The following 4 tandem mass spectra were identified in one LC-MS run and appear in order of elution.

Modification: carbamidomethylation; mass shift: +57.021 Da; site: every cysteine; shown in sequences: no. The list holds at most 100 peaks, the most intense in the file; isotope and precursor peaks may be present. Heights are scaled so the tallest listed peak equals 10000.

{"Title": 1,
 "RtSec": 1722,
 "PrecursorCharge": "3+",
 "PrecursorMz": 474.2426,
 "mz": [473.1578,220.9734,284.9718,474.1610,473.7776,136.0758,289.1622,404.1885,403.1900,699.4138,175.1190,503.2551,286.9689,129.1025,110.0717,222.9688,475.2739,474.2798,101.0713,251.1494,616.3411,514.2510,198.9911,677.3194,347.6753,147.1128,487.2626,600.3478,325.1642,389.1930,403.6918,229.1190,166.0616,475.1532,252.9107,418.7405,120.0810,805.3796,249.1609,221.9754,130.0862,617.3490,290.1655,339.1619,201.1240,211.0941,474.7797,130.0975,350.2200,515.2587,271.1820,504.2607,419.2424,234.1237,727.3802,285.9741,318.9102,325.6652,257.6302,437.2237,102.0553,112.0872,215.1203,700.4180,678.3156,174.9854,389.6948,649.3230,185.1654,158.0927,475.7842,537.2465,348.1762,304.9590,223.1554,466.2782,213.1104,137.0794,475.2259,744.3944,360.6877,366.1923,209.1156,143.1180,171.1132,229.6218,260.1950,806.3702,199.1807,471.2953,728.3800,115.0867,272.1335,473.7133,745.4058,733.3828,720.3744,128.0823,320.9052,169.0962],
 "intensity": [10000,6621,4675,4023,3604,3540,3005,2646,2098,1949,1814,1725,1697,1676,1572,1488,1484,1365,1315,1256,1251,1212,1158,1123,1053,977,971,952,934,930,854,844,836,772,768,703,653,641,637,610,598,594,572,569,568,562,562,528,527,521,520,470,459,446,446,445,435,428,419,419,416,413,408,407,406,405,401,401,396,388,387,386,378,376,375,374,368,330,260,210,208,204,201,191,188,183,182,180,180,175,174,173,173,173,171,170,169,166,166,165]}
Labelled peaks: 175.12 y1, 289.16 y3, 404.19 y4, 503.26 y5, 616.34 y6, 744.39 y7, 229.12 b3^2, 514.25 b4, 257.63 b4^2, 677.32 b5, 339.16 b5^2, 805.38 b6, 403.19 b6^2, 158.09 y1-17, 272.13 y3-17, 727.38 y7-17, 649.32 a5, 101.07 immonium Q, 110.07 immonium H, 112.09 immonium R-17, 136.08 immonium Y, 137.08 immonium Y+i, 229.62 b3^2+i, 290.17 y3+i, 403.69 b6^2+i, 504.26 y5+i, 515.26 b4+i, 617.35 y6+i, 728.38 y7-17+i
Likeliest peptide: RYHGYQLVDGGR
Estimated probability: 0.99
Formula: C62H93N21O18
Monoisotopic mass: 1419.7007 Da
Mass error: +3.7 ppm
Protein: Transcriptional adapter 2-beta (TADA2B, Q86TJ2)
Residues whose order the peaks leave open: R1-H3

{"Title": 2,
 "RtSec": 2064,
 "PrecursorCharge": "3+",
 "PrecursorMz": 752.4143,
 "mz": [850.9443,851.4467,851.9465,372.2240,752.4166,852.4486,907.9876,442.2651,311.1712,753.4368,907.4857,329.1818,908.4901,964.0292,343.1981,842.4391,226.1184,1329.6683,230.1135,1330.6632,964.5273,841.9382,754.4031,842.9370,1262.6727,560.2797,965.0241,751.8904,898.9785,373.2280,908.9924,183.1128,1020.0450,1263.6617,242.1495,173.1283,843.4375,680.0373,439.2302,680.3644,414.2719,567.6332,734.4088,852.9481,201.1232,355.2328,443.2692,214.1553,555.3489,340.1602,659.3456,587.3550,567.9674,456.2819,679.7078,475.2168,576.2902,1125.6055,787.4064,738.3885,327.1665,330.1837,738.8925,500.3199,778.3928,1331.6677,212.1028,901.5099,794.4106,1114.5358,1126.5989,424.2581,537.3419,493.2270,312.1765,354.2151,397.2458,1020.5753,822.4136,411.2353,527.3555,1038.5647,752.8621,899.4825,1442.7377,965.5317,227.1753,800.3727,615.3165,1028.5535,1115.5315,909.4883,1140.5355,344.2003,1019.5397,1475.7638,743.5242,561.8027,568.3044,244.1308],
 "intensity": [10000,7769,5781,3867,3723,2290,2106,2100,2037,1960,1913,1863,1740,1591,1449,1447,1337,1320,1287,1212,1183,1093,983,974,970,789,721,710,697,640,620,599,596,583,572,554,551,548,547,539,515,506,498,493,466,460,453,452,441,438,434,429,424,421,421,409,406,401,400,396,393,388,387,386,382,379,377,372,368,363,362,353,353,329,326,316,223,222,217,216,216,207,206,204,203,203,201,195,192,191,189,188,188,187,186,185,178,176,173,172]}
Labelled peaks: 372.22 y3, 500.32 y4, 587.36 y5, 901.51 y8, 1038.56 y9, 1125.61 y10, 1262.67 y11, 1475.76 y13, 738.39 y13^2, 850.94 y15^2, 907.49 y16^2, 964.03 y17^2, 201.12 b2, 329.18 b3, 442.27 b4, 555.35 b5, 778.39 b14^2, 354.22 y3-18, 242.15 y4-17^2, 841.94 y15-18^2, 842.44 y15-17^2, 898.98 y16-17^2, 1019.54 y18-17^2, 183.11 b2-18, 311.17 b3-18, 424.26 b4-18, 537.34 b5-18, 173.13 a2, 414.27 a4, 527.36 a5, 752.42 precursor^3, 212.10 int. TQ-18, 226.12 int. PQ, 227.18 int. LL, 230.11 int. TQ, 340.16 int. PQN, 343.20 int. TQL, 355.23 int. QLL, 439.23 int. PQNV, 456.28 int. TQLL, 576.29 int. PQNVH, 312.18 b3-18+i, 330.18 b3+i, 344.20 int. TQL+i, 373.23 y3+i, 443.27 b4+i, 738.89 y13^2+i, 842.94 y15-17^2+i, 843.44 y15-17^2+2i, 851.45 y15^2+i, 851.95 y15^2+2i, 852.45 y15^2+3i, 899.48 y16-17^2+i, 907.99 y16^2+i, 908.49 y16^2+2i, 908.99 y16^2+3i, 964.53 y17^2+i, 965.02 y17^2+2i, 965.53 y17^2+3i, 1126.60 y10+i
Likeliest peptide: VTQLLPQNVHSHNSISKPQK
Estimated probability: 0.99
Formula: C98H163N31O30
Monoisotopic mass: 2254.2182 Da
Mass error: +1.3 ppm
Protein: Transcription termination factor 2 (TTF2, Q9UNY4)
Residues whose order the peaks leave open: V1-T2, P6-Q7, N8-V9, N13-S14, P18-K20

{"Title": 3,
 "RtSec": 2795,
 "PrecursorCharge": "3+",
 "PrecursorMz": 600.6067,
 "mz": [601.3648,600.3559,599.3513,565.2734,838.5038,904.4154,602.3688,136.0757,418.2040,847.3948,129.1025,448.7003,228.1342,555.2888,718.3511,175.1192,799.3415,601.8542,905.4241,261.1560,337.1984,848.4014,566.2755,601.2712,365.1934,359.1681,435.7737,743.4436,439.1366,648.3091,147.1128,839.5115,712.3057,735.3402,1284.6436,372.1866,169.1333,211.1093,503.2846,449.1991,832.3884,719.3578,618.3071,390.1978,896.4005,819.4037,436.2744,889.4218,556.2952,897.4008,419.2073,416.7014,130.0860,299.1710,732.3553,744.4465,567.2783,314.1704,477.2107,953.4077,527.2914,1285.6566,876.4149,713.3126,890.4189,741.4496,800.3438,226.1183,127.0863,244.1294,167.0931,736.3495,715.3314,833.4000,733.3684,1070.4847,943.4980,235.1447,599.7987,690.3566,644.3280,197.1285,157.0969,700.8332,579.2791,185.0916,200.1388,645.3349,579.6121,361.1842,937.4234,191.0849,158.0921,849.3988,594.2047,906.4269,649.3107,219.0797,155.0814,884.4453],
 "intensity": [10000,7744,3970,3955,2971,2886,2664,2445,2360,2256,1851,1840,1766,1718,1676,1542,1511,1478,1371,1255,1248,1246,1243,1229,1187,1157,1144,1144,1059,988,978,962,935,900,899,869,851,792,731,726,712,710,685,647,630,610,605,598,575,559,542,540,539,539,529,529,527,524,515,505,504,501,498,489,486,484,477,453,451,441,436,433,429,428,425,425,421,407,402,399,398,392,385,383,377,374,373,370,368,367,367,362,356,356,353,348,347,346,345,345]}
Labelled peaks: 175.12 y1, 361.18 y3, 418.20 y4, 565.27 y5, 712.31 y6, 799.34 y7, 896.40 y8, 448.70 y8^2, 953.41 y9, 477.21 y9^2, 359.17 b3, 555.29 b5, 718.35 b6, 847.39 b7, 904.42 b8, 158.09 y1-17, 648.31 y6-64, 735.34 y7-64, 416.70 y8-64^2, 889.42 y9-64, 1070.48 b10-18, 527.29 a5, 690.36 a6, 819.40 a7, 136.08 immonium Y, 419.21 y4+i, 449.20 y8^2+i, 556.30 b5+i, 566.28 y5+i, 567.28 y5+2i, 649.31 y6-64+i, 713.31 y6+i, 719.36 b6+i, 736.35 y7-64+i, 800.34 y7+i, 848.40 b7+i, 849.40 b7+2i, 890.42 y9-64+i, 897.40 y8+i, 905.42 b8+i, 906.43 b8+2i
Likeliest peptide: SDRPVYEGPSM(ox)FGGER
Estimated probability: 0.99
Formula: C76H114N22O27S
Monoisotopic mass: 1798.7944 Da
Mass error: +2.1 ppm
Protein: YLP motif-containing protein 1 (YLPM1, P49750)
Residues whose order the peaks leave open: S1-R3, P4-V5, G14-E15

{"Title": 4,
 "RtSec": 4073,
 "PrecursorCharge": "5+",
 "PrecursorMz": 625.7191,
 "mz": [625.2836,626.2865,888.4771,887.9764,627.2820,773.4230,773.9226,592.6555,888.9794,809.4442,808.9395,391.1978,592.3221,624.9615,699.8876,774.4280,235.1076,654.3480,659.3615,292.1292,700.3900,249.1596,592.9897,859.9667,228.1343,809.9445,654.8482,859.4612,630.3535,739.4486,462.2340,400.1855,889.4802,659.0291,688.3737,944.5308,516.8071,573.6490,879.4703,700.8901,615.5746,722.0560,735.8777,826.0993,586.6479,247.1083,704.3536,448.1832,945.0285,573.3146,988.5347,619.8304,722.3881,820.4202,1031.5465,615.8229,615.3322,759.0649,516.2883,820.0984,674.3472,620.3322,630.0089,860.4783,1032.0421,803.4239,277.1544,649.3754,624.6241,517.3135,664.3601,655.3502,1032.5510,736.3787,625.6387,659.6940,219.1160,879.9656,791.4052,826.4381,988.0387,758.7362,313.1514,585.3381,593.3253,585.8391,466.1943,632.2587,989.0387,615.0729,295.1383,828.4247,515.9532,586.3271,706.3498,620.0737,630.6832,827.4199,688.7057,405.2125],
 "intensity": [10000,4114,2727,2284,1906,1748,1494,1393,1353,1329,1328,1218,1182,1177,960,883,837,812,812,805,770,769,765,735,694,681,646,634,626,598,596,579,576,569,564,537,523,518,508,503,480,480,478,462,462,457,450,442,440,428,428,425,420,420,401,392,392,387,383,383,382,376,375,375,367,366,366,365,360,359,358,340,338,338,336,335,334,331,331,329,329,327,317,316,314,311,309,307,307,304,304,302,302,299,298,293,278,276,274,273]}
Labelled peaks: 739.45 y7, 516.81 y9^2, 585.34 y10^2, 649.38 y11^2, 699.89 y12^2, 773.42 y13^2, 515.95 y13^3, 808.94 y14^2, 859.46 y15^2, 573.31 y15^3, 887.98 y16^2, 592.32 y16^3, 944.53 y17^2, 630.01 y17^3, 988.04 y18^2, 659.03 y18^3, 1031.55 y19^2, 292.13 b3, 466.19 b5, 879.47 y16-17^2, 448.18 b5-18, 632.26 b7-18, 295.14 int. PSQ-18, 313.15 int. PSQ, 400.19 int. SPSQ, 516.29 y13^3+i, 517.31 y9^2+i, 573.65 y15^3+i, 585.84 y10^2+i, 592.66 y16^3+i, 592.99 y16^3+2i, 593.33 y16^3+3i, 659.36 y18^3+i, 659.69 y18^3+2i, 700.39 y12^2+i, 700.89 y12^2+2i, 773.92 y13^2+i, 774.43 y13^2+2i, 809.44 y14^2+i, 809.94 y14^2+2i, 859.97 y15^2+i, 879.97 y16-17^2+i, 888.48 y16^2+i, 888.98 y16^2+2i, 889.48 y16^2+3i, 945.03 y17^2+i, 988.53 y18^2+i, 989.04 y18^2+2i, 1032.04 y19^2+i, 1032.55 y19^2+2i
Likeliest peptide: SGFSSPSPSQTSSLGTAFTQHHRPVITGPR
Estimated probability: 0.99
Formula: C135H210N42O44
Monoisotopic mass: 3123.5486 Da
Mass error: +3.4 ppm
Protein: Nuclear factor 1 A-type (NFIA, Q12857)
Residues whose order the peaks leave open: S1-F3, P6-T11, H22-R23, P24-R30

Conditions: The sample was taken from Homo sapiens. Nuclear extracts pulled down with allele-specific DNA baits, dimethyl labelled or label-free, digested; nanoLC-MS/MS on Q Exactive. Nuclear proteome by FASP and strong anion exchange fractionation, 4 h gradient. Protease used: trypsin. Method used for fragmentation: HCD.